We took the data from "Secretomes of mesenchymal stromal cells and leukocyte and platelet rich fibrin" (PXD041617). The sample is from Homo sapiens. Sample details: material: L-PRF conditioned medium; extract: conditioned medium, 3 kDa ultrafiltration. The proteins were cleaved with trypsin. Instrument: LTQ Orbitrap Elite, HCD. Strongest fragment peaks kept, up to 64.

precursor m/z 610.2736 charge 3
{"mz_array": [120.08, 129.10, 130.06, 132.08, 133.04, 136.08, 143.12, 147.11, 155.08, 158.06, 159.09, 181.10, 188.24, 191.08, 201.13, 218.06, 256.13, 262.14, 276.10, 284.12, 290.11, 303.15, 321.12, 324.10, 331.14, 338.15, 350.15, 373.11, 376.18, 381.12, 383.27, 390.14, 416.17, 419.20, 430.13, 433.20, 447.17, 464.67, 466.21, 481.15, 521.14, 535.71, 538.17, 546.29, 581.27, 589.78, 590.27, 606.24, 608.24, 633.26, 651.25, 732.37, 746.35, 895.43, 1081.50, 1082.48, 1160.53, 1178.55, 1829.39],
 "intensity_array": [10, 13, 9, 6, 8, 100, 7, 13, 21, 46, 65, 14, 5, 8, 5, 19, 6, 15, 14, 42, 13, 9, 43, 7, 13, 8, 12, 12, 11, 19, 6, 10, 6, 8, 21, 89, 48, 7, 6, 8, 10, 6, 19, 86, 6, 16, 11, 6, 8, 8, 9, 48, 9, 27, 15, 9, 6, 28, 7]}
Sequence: (+43.01)-NYC(+57.02)GLPGEYWLGNDK (probable, 90%)
Modifications: carbamylation on the N-terminus and carbamidomethylation on C3 | Molecular formula: C81H113N21O26S | Intensity explained: 75% | Cleavages seen: 13 of 14 | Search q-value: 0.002 | From protein: Fibrinogen beta chain (FGB, P02675) | Order not shown by the fragments: G7-E8
Interpreted peaks: 147.11: y1, 262.14: y2, 376.18: y3, 433.20: y4, 546.29: y5, 732.37: y6, 895.43: y7, 1081.50: y9, 1178.55: y10, 589.78: y10++, 158.06: b1, 321.12: b2, 481.15: b3, 538.17: b4, 651.25: b5, 129.10: y1-H2O, 416.17: y4-NH3, 1160.53: y10-H2O, 521.14: b4-NH3, 130.06: a1, 155.08: int PG, 218.06: int C(+57.02)G, 284.12: int PGE, 324.10: int YC(+57.02), 331.14: int C(+57.02)GL, 350.15: int YW, 381.12: int YC(+57.02)G, 746.35: int PGEYWL, 133.04: immonium C(cam), 136.08: immonium Y, 159.09: immonium W